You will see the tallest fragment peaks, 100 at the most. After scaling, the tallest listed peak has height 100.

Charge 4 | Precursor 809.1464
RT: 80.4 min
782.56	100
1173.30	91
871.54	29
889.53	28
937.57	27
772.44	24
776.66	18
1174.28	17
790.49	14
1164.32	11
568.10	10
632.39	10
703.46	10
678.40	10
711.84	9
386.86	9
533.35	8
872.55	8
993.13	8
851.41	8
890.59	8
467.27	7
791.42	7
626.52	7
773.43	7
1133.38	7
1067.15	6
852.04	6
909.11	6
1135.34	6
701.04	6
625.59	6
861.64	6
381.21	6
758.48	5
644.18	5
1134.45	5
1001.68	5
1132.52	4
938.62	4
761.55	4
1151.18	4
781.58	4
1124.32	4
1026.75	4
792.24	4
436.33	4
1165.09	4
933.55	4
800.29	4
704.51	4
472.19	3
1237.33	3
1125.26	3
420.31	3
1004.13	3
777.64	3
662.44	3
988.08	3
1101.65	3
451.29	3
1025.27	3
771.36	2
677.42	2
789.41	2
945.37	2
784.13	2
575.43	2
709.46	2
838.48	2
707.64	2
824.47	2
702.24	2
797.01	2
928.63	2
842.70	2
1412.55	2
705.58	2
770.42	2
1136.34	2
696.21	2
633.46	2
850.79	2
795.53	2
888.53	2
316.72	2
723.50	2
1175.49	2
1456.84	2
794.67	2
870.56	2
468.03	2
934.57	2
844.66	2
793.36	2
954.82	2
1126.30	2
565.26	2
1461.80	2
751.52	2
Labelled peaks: y4 (761.55), y6 (933.55), y6^2 (467.27), y13^3 (568.10), y15^2 (937.57), y16^2 (1001.68), y17^2 (1067.15), y17^3 (711.84), y19^2 (1173.30), y19^3 (782.56), b1 (420.31), b2 (533.35), b3 (632.39), b4 (703.46), b5 (790.49), b6 (889.53), b8 (1101.65), b19^2 (1151.18), y19-H2O^2 (1164.32), b5-H2O (772.44), b6-H2O (871.54), y19-H2O^3 or y19-NH3^3 (776.66), b3 M+1 (633.46), b4 M+1 (704.51), b5-H2O M+1 (773.43), b5 M+1 (791.42), b6-H2O M+1 (872.55), b6 M+1 (890.59), y6 M+1 (934.57)
Candidates:
1. (+304.21)-DLVASVPDMQGDGEDNHTDGDK(+304.21)GPR: 99%
PTMs: a TMTpro tag on the N-terminus and a TMTpro tag on K22; Elemental formula: C121[13C]14H215N35[15N]4O50S; Calculated mass: 3232.5552 Da; Error: +0.4 ppm; Explained intensity: 65%; Backbone bonds with an ion: 12 of 24; Order not shown by the fragments: P7-D8, G11-D12, G13-D19, G20-D21, K22-R25

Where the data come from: Species sampled: Rattus norvegicus. enzyme=trypsin. Tandem mass spectra were obtained on Orbitrap Fusion Lumos by means of CID fragmentation. Low-resolution MS/MS; allow 0.5 m/z on fragment masses.